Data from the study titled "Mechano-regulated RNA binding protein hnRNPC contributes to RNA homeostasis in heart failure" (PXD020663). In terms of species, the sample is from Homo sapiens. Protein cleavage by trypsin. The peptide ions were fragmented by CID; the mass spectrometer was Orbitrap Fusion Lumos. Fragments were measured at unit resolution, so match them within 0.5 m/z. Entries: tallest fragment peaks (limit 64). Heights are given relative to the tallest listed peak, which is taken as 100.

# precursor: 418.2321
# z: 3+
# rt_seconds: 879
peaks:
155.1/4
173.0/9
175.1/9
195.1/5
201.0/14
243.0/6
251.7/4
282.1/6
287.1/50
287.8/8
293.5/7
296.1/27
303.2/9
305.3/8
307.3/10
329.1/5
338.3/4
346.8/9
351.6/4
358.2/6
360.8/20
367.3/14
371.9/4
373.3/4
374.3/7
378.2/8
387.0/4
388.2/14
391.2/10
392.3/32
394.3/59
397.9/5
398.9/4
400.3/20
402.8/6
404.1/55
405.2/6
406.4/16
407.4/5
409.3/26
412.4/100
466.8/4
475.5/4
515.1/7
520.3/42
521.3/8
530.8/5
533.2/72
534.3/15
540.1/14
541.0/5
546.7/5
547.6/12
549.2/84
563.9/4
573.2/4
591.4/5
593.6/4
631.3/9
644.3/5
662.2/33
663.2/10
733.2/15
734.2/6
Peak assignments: {"175.1": "y1 +R", "303.2": "y2 +Q", "404.1": "y3 +T", "533.2": "y4 +E", "662.2": "y5 +E", "733.2": "y6 +A", "367.3": "y6²⁺", "520.3": "b2 +SK(+304.21)", "591.4": "b3 +A", "296.1": "b3²⁺", "360.8": "b4²⁺ +E", "540.1": "b7²⁺ +ETQ", "412.4": "p-H2O³⁺", "405.2": "y3 M+1", "521.3": "b2 M+1", "534.3": "y4 M+1", "663.2": "y5 M+1", "734.2": "y6 M+1"}
Best hit: SK(+304.21)AEETQR [high]
Matched intensity: 46%
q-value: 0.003
Organism: Homo sapiens
Observed mass: 1251.674 Da
Residues the ladder does not order: S1-K2